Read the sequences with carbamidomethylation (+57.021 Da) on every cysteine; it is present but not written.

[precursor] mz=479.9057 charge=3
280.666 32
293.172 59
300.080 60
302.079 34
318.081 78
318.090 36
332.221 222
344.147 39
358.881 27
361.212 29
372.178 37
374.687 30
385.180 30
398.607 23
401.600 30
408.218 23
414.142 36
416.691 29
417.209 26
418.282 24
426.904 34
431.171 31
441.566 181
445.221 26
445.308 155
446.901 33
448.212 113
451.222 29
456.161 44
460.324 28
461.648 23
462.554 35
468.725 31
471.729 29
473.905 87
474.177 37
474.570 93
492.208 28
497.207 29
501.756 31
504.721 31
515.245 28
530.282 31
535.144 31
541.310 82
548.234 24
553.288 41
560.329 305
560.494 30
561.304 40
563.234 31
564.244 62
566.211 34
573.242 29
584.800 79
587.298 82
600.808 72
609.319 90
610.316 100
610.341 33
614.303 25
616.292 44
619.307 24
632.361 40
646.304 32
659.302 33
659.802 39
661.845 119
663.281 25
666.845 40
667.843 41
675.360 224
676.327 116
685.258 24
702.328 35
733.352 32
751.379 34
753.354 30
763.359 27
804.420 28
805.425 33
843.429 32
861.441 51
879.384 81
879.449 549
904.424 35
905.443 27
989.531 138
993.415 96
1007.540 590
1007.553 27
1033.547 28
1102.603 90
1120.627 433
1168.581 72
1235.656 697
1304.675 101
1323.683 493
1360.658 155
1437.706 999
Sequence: DSDIKGFDDLKGK
Confidence: 99%
Chemical formula: C62H100N16O23
Error: -13.5 ppm
Matched intensity: 56%
Matched peaks: 1437.706 -> parent, 1235.656 -> y11, 879.449 -> y8, 1120.627 -> y10, 560.329 -> y5, 675.360 -> y6, 332.221 -> y3, 441.566 -> y12^3+, 445.308 -> y4, 989.531 -> y9-18, 661.845 -> y12^2+, 448.212 -> internal KGFD, 1304.675 -> y12-18, 993.415 -> b9, 609.319 -> y11-18^2+, 1102.603 -> y10-18, 473.905 -> parent-18^3+, 300.080 -> b3-18, 861.441 -> y8-18, 616.292 -> b6, 318.090 -> b3, 280.666 -> y5^2+, 646.304 -> b12^2+, 431.171 -> b4, 497.207 -> b9^2+, 804.420 -> y7-18, 1007.553 -> y9, 763.359 -> b7

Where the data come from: Proteolytic enzyme: trypsin.